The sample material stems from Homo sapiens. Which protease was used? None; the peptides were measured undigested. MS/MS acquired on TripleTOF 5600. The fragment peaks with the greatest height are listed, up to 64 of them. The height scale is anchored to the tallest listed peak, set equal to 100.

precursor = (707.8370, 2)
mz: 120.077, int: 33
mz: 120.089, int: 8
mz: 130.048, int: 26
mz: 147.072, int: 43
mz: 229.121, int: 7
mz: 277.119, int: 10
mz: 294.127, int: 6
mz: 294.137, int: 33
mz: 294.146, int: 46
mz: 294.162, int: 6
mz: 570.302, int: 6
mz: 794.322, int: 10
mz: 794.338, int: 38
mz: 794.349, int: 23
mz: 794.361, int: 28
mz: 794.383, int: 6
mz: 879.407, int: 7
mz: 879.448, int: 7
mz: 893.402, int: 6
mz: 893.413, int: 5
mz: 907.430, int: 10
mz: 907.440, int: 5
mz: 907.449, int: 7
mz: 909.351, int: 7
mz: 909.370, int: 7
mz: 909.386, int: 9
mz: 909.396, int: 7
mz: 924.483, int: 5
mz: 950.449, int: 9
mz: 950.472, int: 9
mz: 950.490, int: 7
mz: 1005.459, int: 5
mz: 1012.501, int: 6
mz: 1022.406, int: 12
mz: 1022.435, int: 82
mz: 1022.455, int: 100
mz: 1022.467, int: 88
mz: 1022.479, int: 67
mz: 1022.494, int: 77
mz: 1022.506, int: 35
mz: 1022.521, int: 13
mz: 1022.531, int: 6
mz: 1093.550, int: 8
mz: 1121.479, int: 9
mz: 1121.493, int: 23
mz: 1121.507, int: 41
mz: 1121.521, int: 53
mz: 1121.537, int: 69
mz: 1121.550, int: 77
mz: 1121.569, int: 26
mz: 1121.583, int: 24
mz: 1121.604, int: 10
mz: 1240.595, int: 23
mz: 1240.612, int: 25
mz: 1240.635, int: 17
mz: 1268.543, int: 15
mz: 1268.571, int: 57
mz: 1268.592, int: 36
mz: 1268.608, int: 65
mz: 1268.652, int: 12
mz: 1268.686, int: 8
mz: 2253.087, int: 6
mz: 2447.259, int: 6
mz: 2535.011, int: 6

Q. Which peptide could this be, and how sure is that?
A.
#1 LDANRSSYDVFQ [0.99]

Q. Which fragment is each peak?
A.
294.146  y2
229.121  b2
570.302  b5
907.430  b8
1022.455  b9
1121.521  b10
1268.592  b11
130.048  y1-NH3
277.119  y2-NH3
1240.595  a11